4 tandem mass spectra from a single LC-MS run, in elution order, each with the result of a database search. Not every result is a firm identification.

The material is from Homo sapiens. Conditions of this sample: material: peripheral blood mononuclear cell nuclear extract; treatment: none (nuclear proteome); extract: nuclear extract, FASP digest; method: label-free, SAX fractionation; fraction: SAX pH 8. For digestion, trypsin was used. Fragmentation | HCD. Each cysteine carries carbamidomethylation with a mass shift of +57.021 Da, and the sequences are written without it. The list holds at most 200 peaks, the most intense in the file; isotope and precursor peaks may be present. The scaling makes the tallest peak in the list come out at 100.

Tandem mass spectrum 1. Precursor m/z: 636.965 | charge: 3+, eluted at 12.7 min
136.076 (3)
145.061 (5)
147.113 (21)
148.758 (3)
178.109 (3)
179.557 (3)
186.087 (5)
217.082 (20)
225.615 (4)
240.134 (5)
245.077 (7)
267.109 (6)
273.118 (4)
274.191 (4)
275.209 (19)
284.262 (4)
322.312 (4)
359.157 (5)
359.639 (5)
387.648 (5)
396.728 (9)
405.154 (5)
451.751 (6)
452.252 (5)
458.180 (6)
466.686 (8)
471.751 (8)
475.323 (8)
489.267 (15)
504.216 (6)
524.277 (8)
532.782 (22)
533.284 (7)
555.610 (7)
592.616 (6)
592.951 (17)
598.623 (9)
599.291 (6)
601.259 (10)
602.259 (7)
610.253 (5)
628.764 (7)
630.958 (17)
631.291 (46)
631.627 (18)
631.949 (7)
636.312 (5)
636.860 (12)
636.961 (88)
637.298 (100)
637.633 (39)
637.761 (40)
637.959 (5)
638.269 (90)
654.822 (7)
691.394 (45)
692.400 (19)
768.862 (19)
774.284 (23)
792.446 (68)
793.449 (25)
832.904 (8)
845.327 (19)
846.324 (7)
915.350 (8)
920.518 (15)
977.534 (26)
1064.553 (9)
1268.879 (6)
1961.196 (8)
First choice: DEKNDN[+0.9840]GASGQTSESIKK (moderate, 70%); DEKN[+0.9840]DNGASGQTSESIKK (very weak, 25%)
Identified fragments (first sequence): SG internal = 145.061; y1 = 147.113; GQ internal = 186.087; a2 = 217.082; b2 = 245.077; SGQ internal = 273.118; y2 = 275.209; b7++ = 387.648; y7++ = 396.728; y8-H2O++ = 451.751; y8-H2O++ iso1 = 452.252; b9++ = 466.686; y4 = 475.323; y9++ = 489.267; y10-NH3++ = 524.277; y10++ = 532.782; y10++ iso1 = 533.284; y16+++ = 555.610; y17+++ = 598.623; prec-H2O+++ = 630.958; prec-NH3+++ = 631.291; prec-NH3+++ iso1 = 631.627; prec+++ = 636.961; prec+++ iso1 = 637.298; prec+++ iso2 = 637.633; y6 = 691.394; y6 iso1 = 692.400; y15++ = 768.862; b7 = 774.284; y7 = 792.446; y7 iso1 = 793.449; y16++ = 832.904; b8 = 845.327; b8 iso1 = 846.324; y9 = 977.534; y10 = 1064.553

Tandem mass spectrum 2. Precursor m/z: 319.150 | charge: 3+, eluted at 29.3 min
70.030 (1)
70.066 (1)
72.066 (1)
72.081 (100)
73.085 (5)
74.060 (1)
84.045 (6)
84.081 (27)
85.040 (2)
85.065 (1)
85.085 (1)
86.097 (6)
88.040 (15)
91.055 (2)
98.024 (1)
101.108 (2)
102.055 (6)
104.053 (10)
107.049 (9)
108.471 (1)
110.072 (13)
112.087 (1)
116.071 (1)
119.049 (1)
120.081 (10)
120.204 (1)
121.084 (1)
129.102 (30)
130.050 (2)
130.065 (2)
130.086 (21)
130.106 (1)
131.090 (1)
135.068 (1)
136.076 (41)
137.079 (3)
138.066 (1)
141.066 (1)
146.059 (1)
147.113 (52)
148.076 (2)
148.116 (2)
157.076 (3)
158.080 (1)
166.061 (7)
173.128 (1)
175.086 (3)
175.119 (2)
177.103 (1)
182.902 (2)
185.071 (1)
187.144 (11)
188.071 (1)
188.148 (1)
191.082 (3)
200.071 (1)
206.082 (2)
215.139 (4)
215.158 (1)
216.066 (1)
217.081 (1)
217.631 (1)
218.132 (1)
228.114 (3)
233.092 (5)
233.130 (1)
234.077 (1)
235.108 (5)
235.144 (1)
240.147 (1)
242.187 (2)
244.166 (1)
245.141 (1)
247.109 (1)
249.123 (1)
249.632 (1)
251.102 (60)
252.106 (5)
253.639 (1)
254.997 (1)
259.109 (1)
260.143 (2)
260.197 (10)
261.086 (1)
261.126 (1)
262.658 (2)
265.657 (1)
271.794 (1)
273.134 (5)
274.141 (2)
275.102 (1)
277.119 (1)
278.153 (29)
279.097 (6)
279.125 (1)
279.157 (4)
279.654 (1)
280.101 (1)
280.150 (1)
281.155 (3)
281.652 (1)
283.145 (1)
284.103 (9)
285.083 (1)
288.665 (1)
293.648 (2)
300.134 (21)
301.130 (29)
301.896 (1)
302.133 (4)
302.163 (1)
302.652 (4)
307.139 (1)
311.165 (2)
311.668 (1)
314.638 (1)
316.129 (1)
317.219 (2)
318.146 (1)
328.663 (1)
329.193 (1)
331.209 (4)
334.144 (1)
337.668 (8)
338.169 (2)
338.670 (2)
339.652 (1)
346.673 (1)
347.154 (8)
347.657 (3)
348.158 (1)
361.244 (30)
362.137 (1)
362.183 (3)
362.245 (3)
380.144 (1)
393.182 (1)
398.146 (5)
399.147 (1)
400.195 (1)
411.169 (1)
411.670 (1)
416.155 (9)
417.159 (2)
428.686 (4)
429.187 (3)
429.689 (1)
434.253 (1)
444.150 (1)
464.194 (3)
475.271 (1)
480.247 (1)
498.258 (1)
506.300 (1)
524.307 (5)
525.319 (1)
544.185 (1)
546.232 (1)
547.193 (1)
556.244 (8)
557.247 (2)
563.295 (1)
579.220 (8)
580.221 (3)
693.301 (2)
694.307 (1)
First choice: VYHYDMK (very strong, 99%)
Order taken from the database: none
Identified fragments: V immonium = 72.081; V immonium iso1 = 73.085; y1++ = 74.060; K-NH3 immonium = 84.081; K-NH3 immonium iso1 = 85.085; D immonium = 88.040; K immonium = 101.108; M immonium = 104.053; H immonium = 110.072; y1-H2O = 129.102; y1-NH3 = 130.086; y1-NH3 iso1 = 131.090; Y immonium = 136.076; Y immonium iso1 = 137.079; y1 = 147.113; y1 iso1 = 148.116; a2 = 235.144; YD-CO internal = 251.102; YD-CO internal iso1 = 252.106; y2-H2O = 260.143; y2-NH3 = 261.126; YH-CO internal = 273.134; y2 = 278.153; YD internal = 279.097; y2 iso1 = 279.157; YH internal = 301.130; YH internal iso1 = 302.133; y5++ = 347.154; y5++ iso1 = 347.657; y5++ iso2 = 348.158; y3 = 393.182; b3 = 400.195; HYD internal = 416.155; HYD internal iso1 = 417.159; y6++ = 428.686; y6++ iso1 = 429.187; y6++ iso2 = 429.689; YHY internal = 464.194; HYDM internal = 547.193; y4 = 556.244; y4 iso1 = 557.247; YHYD internal = 579.220; YHYD internal iso1 = 580.221; y5 = 693.301; y5 iso1 = 694.307

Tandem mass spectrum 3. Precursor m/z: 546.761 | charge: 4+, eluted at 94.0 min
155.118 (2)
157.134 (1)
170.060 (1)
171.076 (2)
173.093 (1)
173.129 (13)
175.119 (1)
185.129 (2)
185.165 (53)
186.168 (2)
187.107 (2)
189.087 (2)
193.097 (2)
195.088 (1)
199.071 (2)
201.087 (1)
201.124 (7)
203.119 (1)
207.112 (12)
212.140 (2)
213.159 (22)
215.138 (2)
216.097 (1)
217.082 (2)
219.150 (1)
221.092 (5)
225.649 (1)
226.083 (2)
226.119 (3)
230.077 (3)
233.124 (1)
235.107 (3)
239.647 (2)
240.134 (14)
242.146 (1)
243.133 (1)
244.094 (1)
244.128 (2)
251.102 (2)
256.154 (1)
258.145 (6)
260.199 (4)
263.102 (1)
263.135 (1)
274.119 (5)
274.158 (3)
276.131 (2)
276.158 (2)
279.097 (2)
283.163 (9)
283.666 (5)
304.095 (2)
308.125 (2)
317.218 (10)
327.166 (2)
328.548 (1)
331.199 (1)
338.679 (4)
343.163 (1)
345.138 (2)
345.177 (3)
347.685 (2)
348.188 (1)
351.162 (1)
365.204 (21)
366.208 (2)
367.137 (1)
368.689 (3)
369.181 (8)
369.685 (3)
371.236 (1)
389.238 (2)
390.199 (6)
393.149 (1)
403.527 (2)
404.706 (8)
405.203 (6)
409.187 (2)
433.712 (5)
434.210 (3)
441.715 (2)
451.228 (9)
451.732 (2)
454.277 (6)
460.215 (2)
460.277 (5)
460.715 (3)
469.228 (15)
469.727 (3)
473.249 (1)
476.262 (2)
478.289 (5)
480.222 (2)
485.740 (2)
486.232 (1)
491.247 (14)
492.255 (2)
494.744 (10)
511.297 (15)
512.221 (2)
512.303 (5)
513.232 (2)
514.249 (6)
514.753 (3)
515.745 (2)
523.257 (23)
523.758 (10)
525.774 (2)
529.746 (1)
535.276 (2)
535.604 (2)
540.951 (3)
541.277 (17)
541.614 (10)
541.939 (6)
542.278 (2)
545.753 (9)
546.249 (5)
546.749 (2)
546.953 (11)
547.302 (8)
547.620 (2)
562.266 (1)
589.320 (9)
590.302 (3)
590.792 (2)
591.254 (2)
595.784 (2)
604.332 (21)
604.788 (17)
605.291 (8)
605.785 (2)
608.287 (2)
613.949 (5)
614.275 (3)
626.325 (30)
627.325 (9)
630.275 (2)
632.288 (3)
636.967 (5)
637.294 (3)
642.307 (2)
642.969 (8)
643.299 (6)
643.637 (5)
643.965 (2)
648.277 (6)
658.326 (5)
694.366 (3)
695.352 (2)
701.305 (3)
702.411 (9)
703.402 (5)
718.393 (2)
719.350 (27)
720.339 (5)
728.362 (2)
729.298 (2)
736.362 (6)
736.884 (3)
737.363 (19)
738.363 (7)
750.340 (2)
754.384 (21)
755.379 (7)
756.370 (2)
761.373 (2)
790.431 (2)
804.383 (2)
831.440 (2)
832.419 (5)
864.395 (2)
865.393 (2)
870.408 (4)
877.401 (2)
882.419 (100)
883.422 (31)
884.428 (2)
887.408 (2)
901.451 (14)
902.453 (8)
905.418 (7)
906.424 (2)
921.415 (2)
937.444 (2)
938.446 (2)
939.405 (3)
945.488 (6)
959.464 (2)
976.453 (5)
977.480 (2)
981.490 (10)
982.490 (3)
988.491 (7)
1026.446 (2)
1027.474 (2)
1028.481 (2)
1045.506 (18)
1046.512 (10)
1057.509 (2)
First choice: GSLSTDKDTAYGSFQN[+0.9840]GHGIK (very strong, 99%)
Order taken from the database: G1-L3, T5-D6, K7-D8, I20-K21
Identified fragments: b3-H2O = 240.134; y5++ = 256.154; b3 = 258.145; y2 = 260.199; YGS internal = 308.125; y3 = 317.218; b4-H2O = 327.166; b4 = 345.177; N[+0.9840]GHG internal = 367.137; y7-NH3++ = 369.181; y7-NH3++ iso1 = 369.685; y11+++ = 403.527; y8++ = 451.228; y8++ iso1 = 451.732; y4 = 454.277; b10-NH3++ = 480.222; y9-H2O++ = 485.740; y9-NH3++ = 486.232; y9++ = 494.744; y5 = 511.297; y5 iso1 = 512.303; y10-H2O++ = 514.249; y10-H2O++ iso1 = 514.753; y10++ = 523.257; y10++ iso1 = 523.758; y15+++ = 541.939; y15+++ iso1 = 542.278; y11-H2O++ = 595.784; y11++ = 604.788; y11++ iso1 = 605.291; y17+++ = 613.949; y6 = 626.325; y6 iso1 = 627.325; y18+++ = 642.969; y18+++ iso1 = 643.299; y18+++ iso2 = 643.637; y7-NH3 = 737.363; y7-NH3 iso1 = 738.363; y7 = 754.384; b8 = 804.383; b9-H2O = 887.408; y8 = 901.451; y8 iso1 = 902.453; b9 = 905.418; b9 iso1 = 906.424; b10 = 976.453; y9 = 988.491; y10-NH3 = 1028.481; y10 = 1045.506; y10 iso1 = 1046.512

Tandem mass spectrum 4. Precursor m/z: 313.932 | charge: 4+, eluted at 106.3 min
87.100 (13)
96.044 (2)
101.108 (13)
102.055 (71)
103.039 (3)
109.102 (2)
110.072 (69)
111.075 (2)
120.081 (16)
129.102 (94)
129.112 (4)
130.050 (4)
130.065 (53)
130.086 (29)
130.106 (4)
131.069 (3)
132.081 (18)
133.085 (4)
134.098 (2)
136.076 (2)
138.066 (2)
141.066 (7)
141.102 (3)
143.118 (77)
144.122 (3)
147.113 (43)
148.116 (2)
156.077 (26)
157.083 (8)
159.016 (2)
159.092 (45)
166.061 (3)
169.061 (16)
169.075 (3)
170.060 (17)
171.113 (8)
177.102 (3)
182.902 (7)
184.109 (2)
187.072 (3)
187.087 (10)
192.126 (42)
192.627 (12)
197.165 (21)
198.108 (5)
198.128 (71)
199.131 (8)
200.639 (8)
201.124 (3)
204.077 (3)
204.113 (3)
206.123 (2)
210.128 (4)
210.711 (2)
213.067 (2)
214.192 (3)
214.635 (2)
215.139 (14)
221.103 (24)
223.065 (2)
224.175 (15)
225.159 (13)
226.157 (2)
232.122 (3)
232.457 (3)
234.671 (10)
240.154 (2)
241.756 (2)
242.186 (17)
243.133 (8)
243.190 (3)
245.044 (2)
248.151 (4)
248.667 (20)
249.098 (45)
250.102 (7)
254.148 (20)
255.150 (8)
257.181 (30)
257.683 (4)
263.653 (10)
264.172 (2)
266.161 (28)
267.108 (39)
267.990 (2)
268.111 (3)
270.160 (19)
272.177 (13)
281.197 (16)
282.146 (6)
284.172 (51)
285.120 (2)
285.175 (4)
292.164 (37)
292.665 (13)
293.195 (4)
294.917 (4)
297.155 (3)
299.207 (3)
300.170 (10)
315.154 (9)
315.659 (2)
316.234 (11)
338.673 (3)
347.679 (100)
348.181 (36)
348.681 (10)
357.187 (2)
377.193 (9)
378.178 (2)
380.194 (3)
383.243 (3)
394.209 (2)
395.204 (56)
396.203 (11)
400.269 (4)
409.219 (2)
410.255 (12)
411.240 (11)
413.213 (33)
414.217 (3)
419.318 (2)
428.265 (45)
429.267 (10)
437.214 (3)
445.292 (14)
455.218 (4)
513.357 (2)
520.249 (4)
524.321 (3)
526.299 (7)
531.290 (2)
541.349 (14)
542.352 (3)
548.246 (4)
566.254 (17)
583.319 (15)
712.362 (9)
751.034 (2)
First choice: KLWIEGIEHK (very strong, 99%)
Order taken from the database: K1-L2
Identified fragments: a1 = 101.108; E immonium = 102.055; H immonium = 110.072; H immonium iso1 = 111.075; y1-H2O = 129.102; y1-NH3 = 130.086; y1 = 147.113; y1 iso1 = 148.116; W immonium = 159.092; y3-H2O++ = 198.108; b3-NH3++ = 206.123; a2 = 214.192; b3++ = 214.635; b2-H2O = 224.175; b2-NH3 = 225.159; b2 = 242.186; b2 iso1 = 243.190; y4++ = 263.653; y2-H2O = 266.161; y2 = 284.172; y2 iso1 = 285.175; y5++ = 292.164; y5++ iso1 = 292.665; y6-H2O++ = 347.679; y6-H2O++ iso1 = 348.181; y6-H2O++ iso2 = 348.681; IEH internal = 380.194; y3-H2O = 395.204; a3 = 400.269; b3-H2O = 410.255; b3-NH3 = 411.240; y3 = 413.213; y3 iso1 = 414.217; b3 = 428.265; b3 iso1 = 429.267; GIEH internal = 437.214; a4 = 513.357; b4-NH3 = 524.321; y4 = 526.299; b4 = 541.349; b4 iso1 = 542.352; y5 = 583.319; y6 = 712.362